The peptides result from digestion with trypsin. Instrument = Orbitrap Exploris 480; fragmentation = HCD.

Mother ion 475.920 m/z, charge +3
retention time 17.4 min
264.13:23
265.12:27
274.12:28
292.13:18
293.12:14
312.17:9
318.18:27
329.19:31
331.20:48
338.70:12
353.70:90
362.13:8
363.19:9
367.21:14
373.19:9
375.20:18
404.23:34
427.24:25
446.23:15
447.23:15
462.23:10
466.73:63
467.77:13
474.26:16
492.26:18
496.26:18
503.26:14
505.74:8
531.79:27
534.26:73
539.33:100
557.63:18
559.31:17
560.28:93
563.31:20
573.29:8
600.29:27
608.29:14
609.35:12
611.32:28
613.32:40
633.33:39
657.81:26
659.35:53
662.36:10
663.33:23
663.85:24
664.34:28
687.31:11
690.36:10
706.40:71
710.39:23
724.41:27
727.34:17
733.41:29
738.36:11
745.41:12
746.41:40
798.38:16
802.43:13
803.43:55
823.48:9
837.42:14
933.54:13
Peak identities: 329.19 -> y3 +PGR; 539.33 -> y5 +PL; 338.70 -> y6^2+ +H; 733.41 -> y7 +G; 367.21 -> y7^2+; 933.54 -> y9 +SI; 531.79 -> y10^2+ +E; 613.32 -> y11^2+ +Y; 663.85 -> y12^2+ +T; 312.17 -> y3-17; 664.34 -> y12^2+ 13C
Plausible peptides:
1) VTYESIGHPLPGR (99%)
Modifications: none; Formula: C64H100N18O19; Backbone bonds with an ion: 8 of 12; Observed mass: 1424.738 Da; Order taken from the database: S5-I6, P9-L10, P11-R13
Probable second peptide in the scan: FGSVLDPSK/2 at m/z 475.25, with 292.13 -> b3; 331.20 -> y3; 559.31 -> y5; 745.41 -> y7; 802.43 -> y8